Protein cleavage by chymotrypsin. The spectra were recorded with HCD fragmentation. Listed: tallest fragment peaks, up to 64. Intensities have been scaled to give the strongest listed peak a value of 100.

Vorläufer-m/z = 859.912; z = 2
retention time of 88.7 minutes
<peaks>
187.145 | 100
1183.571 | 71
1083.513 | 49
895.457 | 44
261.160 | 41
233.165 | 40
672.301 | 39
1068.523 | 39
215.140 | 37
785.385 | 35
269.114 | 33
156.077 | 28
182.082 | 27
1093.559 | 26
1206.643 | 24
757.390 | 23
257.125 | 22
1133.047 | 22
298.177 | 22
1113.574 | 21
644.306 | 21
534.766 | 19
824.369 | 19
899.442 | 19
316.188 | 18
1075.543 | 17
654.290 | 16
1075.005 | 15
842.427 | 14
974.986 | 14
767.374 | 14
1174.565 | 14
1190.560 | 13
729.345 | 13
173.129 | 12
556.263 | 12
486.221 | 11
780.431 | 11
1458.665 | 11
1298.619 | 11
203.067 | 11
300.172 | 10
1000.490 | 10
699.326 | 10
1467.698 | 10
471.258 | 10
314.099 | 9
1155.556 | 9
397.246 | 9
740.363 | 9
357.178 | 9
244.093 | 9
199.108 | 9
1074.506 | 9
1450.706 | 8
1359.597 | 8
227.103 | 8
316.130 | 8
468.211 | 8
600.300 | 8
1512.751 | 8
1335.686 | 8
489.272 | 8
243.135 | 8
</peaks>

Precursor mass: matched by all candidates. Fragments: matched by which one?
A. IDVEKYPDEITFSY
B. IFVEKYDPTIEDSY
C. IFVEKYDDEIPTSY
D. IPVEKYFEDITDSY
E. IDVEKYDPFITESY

IFVEKYDPTIEDSY, choice B. Matched fragment ions of the b and y series: 3 for A, 13 for B, 10 for C, 4 for D and 3 for E.

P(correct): 99%
Matched peaks:
mz,ion
182.082,y1 +Y
269.114,y2 +S
824.369,y7
1359.597,y11
1458.665,y12 +V
261.160,b2 +IF
489.272,b4 +VE
780.431,b6 +KY
895.457,b7 +D
1093.559,b9 +PT
1206.643,b10 +I
1335.686,b11 +E
1450.706,b12 +D
471.258,b4-H2O
1075.543,b9-H2O
233.165,a2
556.263,int(PTIED)